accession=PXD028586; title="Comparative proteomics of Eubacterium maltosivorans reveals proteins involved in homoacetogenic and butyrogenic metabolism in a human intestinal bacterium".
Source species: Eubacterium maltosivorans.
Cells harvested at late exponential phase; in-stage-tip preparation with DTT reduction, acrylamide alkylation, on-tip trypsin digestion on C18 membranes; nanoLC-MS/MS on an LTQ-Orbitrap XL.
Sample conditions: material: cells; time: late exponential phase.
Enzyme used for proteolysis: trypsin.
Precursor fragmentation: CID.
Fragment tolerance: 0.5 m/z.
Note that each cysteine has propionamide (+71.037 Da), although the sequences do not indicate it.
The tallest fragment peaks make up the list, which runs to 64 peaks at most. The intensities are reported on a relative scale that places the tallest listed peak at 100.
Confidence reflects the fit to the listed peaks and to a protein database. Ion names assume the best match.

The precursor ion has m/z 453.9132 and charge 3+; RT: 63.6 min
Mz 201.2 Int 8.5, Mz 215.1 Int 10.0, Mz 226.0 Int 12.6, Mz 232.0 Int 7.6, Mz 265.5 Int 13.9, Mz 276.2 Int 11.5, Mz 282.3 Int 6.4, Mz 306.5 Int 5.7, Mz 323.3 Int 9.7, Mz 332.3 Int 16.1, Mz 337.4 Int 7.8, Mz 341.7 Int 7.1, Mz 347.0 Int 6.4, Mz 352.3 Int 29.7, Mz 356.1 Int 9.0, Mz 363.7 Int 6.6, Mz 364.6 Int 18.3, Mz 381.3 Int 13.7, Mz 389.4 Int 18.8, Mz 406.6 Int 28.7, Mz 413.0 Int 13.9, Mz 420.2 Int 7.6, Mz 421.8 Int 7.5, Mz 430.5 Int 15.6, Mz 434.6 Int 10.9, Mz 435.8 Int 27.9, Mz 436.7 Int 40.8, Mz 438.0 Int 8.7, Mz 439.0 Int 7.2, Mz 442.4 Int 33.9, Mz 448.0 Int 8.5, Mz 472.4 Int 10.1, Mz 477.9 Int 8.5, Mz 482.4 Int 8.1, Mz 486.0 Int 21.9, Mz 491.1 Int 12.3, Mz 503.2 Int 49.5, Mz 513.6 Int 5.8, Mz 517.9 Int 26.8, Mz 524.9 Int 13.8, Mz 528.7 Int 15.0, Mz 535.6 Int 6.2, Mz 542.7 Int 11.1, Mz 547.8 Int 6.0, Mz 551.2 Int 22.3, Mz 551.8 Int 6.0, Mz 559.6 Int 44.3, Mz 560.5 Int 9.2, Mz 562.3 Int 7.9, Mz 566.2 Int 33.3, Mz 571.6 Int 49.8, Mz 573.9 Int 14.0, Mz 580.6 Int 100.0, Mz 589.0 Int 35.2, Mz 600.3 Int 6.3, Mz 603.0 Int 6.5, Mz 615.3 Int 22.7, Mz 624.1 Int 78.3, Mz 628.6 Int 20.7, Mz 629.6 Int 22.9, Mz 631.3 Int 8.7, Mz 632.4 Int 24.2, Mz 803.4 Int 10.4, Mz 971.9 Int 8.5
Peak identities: {"y2": 276.2, "y3": 389.4, "y4": 503.2, "y5": 632.4, "y7²⁺": 438.0, "y9²⁺": 580.6, "y10²⁺": 624.1, "b2": 201.2, "b5": 615.3, "b9²⁺": 542.7, "b7-H2O²⁺": 420.2, "p-H2O³⁺": 448.0}
Likeliest peptide: LSERELENLTR
Posterior probability: 0.99
Share of listed intensity explained: 30%
Backbone bonds with an ion: 8 of 10
From protein: Glutamate dehydrogenase (CPZ25_017985, A0A4P9CEG8)
Location: 115-125
Taxon: Eubacterium maltosivorans
Order not shown by the fragments: E3-R4, T10-R11